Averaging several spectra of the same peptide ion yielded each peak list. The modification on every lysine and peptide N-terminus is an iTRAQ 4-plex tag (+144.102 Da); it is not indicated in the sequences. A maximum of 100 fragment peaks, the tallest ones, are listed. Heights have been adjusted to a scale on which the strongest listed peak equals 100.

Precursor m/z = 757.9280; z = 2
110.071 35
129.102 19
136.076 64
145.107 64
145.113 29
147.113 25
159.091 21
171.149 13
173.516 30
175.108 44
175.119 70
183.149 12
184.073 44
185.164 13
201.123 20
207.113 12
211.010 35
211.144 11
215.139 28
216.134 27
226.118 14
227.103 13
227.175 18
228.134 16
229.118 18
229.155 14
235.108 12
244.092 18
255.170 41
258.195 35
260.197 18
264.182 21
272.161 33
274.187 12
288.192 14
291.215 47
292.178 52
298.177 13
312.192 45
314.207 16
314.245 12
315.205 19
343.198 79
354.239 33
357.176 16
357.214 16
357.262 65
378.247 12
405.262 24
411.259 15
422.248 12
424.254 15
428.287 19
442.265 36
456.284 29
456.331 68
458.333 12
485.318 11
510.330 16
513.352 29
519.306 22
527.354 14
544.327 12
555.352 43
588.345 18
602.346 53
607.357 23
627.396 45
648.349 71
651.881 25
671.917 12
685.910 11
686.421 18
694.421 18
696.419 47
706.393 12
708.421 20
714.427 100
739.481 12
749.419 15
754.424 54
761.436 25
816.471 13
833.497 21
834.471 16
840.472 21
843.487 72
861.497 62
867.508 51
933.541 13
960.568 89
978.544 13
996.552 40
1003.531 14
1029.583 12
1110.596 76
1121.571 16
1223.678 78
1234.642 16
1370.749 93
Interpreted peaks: {"175.119": "y1", "274.187": "y2", "607.357": "y5", "754.424": "y6", "867.508": "y7", "996.552": "y8", "1110.596": "y9", "1223.678": "y10", "292.178": "b1", "405.262": "b2", "519.306": "b3", "648.349": "b4", "761.436": "b5", "264.182": "a1", "749.419": "parent-NH3²⁺", "357.176": "int LNE", "145.107": "intact tag"}
Best match: FLNEIFSFVVR (confidence 0.99)
Molecular formula: C71[13C]3H111N16[15N]O17

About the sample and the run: The sample derives from Plasmodium falciparum. The peptide ions were fragmented by HCD.